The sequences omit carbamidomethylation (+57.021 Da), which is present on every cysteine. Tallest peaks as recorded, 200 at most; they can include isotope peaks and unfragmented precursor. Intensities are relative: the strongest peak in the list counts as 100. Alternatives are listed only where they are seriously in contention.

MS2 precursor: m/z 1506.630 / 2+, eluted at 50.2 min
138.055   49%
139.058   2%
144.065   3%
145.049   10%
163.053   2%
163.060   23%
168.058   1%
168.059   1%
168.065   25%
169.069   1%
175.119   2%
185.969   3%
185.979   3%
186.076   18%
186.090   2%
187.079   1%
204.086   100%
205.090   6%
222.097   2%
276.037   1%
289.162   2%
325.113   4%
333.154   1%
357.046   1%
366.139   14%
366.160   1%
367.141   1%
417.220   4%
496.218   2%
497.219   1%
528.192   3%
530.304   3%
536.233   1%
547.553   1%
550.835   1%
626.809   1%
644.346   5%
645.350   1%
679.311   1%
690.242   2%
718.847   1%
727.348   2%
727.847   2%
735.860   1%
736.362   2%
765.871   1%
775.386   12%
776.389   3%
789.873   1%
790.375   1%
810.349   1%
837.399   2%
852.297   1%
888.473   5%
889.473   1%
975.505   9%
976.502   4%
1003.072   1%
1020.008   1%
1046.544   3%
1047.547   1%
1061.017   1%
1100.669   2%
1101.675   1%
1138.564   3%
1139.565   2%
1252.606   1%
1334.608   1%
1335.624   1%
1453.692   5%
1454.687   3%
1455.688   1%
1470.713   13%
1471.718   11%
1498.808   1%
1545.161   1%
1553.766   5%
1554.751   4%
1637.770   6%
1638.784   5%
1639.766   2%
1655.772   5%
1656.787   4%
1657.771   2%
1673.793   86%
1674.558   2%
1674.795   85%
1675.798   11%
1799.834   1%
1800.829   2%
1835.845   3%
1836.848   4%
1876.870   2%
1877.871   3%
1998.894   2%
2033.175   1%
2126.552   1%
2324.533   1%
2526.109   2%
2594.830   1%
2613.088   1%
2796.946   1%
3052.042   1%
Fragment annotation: 175.12 -> y1 +R; 289.16 -> y2 +N; 417.22 -> y3 +Q; 530.30 -> y4 +L; 644.35 -> y5 +N; 775.39 -> y6 +M; 888.47 -> y7 +I; 975.51 -> y8 +S; 1138.56 -> y9 +Y; 1252.61 -> y10 +N; 333.15 -> b3 +FAN; 496.22 -> b4 +Y; 679.31 -> b6-NH3; 138.06 -> HexNAc fragment oxonium; 144.07 -> HexNAc fragment oxonium; 168.07 -> HexNAc-2H2O oxonium; 186.08 -> HexNAc-H2O oxonium; 204.09 -> HexNAc oxonium; 366.14 -> HexHexNAc oxonium; 528.19 -> Hex2HexNAc oxonium; 735.86 -> Y0^2; 837.40 -> Y1^2; 1470.71 -> Y0; 1673.79 -> Y1; 1876.87 -> Y2; 139.06 -> HexNAc fragment oxonium+i; 169.07 -> HexNAc-2H2O oxonium+i; 187.08 -> HexNAc-H2O oxonium+i; 205.09 -> HexNAc oxonium+i; 367.14 -> HexHexNAc oxonium+i; 497.22 -> b4+i; 645.35 -> y5+i; 736.36 -> Y0^2+i; 776.39 -> y6+i; 889.47 -> y7+i; 976.50 -> y8+i; 1139.57 -> y9+i; 1471.72 -> Y0+i; 1674.80 -> Y1+i; 1675.80 -> Y1+2i; 1877.87 -> Y2+i
Suggested sequence: FAN(HexNAc2Hex7)YSIMNLQNR with an M+1 precursor
P(correct): 0.90
Next best: none found
Modified residues: an N-glycan of composition HexNAc2Hex7 on N3
Chemical formula: C122H195N21O64S
Theoretical neutral mass: 3010.2370 Da
Intensity explained: 77%
Bonds covered: 10 of 11
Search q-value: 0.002
Protein: Glutamate receptor ionotropic, NMDA 1 (Grin1, P35438)
Organism: Mus musculus
Measured neutral mass: 3011.245 Da (M+1 peak)

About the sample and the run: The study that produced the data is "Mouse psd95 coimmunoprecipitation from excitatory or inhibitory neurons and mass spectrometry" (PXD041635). The sample under study is from Mus musculus. GFP nanobody immunoisolation; DTT reduction, IAA alkylation, TCA/acetone precipitation, trypsin/LysC digestion, HLB desalting; 20% of peptides analysed by nano-LC-MS/MS on a Q Exactive Plus with an 85 min gradient. Experimental condition: genotype: PSD95-GFP knock-in, Cre in vGAT inhibitory neurons; neuron type: inhibitory; extract: GFP nanobody pull-down of PSD95 complexes. Peptides were produced with trypsin as the protease. Fragmentation by HCD.